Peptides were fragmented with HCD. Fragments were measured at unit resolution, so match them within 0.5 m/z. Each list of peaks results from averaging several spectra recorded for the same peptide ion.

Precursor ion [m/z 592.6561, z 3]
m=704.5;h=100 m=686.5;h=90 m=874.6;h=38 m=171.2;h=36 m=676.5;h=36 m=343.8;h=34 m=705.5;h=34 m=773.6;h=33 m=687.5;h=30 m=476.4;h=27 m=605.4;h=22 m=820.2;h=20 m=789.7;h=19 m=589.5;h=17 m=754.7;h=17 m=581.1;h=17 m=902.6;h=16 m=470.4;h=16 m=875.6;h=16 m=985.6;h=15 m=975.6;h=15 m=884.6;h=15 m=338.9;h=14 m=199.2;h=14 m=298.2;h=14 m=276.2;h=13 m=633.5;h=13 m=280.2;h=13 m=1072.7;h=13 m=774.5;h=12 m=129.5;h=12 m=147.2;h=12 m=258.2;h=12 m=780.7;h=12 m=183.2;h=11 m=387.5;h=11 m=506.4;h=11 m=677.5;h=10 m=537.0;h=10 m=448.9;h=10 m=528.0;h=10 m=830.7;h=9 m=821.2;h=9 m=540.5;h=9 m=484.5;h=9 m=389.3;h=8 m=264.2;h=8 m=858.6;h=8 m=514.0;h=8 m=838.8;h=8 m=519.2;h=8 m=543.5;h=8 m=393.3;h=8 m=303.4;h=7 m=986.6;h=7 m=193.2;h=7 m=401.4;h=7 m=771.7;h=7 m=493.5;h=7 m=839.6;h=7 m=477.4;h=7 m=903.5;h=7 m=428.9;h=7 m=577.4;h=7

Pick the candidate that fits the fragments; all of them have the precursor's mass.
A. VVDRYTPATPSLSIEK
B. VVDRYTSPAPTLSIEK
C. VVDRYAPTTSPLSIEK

Choice C (VVDRYAPTTSPLSIEK). Count of matched b and y ions: 16 for A, 13 for B and 21 for C.

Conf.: very high
Ion assignments:
y1+: 147.2
a2+: 171.2
b2+: 199.2
y2+: 276.2
y6++: 343.8
y7++: 387.5
y3+: 389.3
b7++: 401.4
y8-H2O++: 428.9
b4+: 470.4
y4+: 476.4
y4+ isotope: 477.4
b9-H2O++: 493.5
y10-H2O++: 528.0
y10++ or b10-H2O++: 537.0
y5+: 589.5
a5+: 605.4
b5+: 633.5
a6+: 676.5
y6+: 686.5
y6+ isotope: 687.5
b6+: 704.5
b6+ isotope: 705.5
y7+: 773.6
y7+ isotope: 774.5
y14-H2O++: 780.7
y14++: 789.7
y8+: 874.6
y8+ isotope: 875.6
b8-H2O+: 884.6
b8+: 902.6
b8+ isotope: 903.5
y9+: 975.6
b9-H2O+: 985.6
y10+: 1072.7